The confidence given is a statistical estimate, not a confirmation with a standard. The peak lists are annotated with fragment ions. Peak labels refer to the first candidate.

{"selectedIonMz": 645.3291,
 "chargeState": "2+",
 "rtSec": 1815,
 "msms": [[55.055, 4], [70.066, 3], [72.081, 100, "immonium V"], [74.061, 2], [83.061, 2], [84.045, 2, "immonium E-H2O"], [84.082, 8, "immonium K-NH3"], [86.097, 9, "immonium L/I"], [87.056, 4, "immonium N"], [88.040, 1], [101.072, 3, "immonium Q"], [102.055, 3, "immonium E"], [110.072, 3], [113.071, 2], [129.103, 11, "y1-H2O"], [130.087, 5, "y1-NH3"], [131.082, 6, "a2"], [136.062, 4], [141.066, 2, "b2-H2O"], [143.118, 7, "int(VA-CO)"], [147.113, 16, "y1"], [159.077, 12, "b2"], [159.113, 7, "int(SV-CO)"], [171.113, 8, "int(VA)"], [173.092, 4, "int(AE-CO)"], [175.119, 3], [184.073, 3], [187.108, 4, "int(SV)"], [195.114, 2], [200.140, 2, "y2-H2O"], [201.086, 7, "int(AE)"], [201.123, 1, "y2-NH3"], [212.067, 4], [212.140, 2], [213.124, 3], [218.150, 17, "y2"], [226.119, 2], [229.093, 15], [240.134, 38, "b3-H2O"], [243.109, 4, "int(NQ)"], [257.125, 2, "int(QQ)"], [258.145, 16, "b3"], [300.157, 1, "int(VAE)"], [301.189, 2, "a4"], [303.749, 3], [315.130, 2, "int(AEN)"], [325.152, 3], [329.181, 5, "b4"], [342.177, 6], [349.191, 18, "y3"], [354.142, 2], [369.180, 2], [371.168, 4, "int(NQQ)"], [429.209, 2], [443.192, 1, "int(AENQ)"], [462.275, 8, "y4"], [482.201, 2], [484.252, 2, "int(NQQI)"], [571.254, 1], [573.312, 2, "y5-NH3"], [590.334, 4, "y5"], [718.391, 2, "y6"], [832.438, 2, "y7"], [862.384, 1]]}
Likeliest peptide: ASVAENQQIMAK
P(correct): 99%
PTMs: none; Elemental formula: C53H92N16O19S; Mass error: -0.7 ppm; Matched intensity: 82%; From protein: Ribosomal RNA large subunit methyltransferase H (rlmH, A0A3F3HAW4); Position in protein: 47-58; Organism: Fructobacillus tropaeoli; Order not fixed by the main ion series: A1-S2

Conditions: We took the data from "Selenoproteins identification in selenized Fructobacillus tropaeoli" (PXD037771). Species of origin: Fructobacillus tropaeoli. The sample: strain: CRL 2034; material: cell-free extract; medium: MRSf; time: 24 h growth; extract: size-exclusion chromatography selenium peak fraction, trypsin digest. Enzyme: trypsin. These are HCD spectra acquired on Q Exactive HF.